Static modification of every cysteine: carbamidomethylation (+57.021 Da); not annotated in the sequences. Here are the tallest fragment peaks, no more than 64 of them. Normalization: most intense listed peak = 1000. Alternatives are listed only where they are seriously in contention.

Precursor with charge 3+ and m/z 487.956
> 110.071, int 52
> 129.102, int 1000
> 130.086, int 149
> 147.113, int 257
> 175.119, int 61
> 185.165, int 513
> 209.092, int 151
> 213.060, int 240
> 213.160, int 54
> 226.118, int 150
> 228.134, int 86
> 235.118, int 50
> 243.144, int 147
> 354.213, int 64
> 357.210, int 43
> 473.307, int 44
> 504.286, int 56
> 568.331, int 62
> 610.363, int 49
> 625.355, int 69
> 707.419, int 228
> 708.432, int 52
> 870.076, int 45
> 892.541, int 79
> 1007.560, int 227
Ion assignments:
| m/z | ion |
|---|---|
| 110.071 | H immonium |
| 129.102 | y1-H2O |
| 130.086 | y1-NH3 |
| 147.113 | y1 |
| 185.165 | a2 |
| 213.160 | b2 |
| 228.134 | internal IN |
| 235.118 | internal PH |
| 243.144 | internal NK |
| 354.213 | y6++ |
| 357.210 | y3-NH3 |
| 473.307 | y4 |
| 504.286 | y9++ |
| 568.331 | y10++ |
| 610.363 | y5 |
| 625.355 | y11++ |
| 707.419 | y6 |
| 892.541 | y8 |
| 1007.560 | y9 |
Leading candidate: VINKN[+0.9840]GKPHVQVK - 0.98
Modified residues: deamidation on N5; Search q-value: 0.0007; Protein: Uncharacterized protein (DPMN_156142, A0A9D4FP92); Neutral mass: 1460.846 Da

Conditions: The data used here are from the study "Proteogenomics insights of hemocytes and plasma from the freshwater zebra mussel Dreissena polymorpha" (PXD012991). This one is from Dreissena polymorpha. Proteins were digested with trypsin. Instrument for these spectra: Q Exactive.